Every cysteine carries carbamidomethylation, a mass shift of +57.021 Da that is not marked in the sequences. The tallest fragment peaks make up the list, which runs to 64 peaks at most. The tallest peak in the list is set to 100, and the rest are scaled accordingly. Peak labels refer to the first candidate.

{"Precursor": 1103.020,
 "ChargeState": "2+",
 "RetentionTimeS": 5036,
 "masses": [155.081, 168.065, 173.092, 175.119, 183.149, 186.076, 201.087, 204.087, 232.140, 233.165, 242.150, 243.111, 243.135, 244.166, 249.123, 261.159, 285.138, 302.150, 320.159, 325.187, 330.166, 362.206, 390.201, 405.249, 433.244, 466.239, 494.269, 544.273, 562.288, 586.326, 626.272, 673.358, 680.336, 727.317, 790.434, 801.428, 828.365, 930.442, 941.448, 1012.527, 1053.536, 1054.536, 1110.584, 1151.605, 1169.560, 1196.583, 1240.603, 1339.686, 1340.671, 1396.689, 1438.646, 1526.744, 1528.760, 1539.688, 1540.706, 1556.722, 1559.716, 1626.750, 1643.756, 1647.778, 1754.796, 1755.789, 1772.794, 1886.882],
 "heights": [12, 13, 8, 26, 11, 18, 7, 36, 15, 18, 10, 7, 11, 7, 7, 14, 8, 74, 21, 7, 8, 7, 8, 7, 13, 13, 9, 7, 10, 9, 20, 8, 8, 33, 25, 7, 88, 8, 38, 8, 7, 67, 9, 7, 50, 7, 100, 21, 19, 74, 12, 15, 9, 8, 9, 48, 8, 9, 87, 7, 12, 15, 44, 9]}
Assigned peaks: b2-18 at 155.081, b2 at 173.092, y1 at 175.119, y2 at 232.140, FL-28 internal at 233.165, LE internal at 243.135, TF internal at 249.123, FL internal at 261.159, b3-18 at 302.150, b3 at 320.159, LES internal at 330.166, TFL internal at 362.206, FLE internal at 390.201, a4 at 405.249, b4 at 433.244, y4 at 466.239, b5-18 at 544.273, b5 at 562.288, y5 at 626.272, y6 at 727.317, y7 at 828.365, y8 at 941.448, y9 at 1054.536, y10 at 1169.560, y11 at 1240.603, y13 at 1396.689, y14-17 at 1539.688, y14 at 1556.722, y15 at 1643.756, y16-18 at 1754.796, y16-17 at 1755.789, y16 at 1772.794
Candidate: ATFLESCGVADLITTCYAGR - 0.99
Molecular formula: C94H149N25O32S2; Explained intensity: 73%; Cleavages seen: 16 of 19; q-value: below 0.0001; Order taken from the database: A1-T2, G8-V9, Y17-A18

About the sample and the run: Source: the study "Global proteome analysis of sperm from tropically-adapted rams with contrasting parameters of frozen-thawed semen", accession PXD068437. The sample originates from Ovis aries. The sample: strain: hair sheep. The digesting enzyme was trypsin. The peptides were measured on Q Exactive Plus.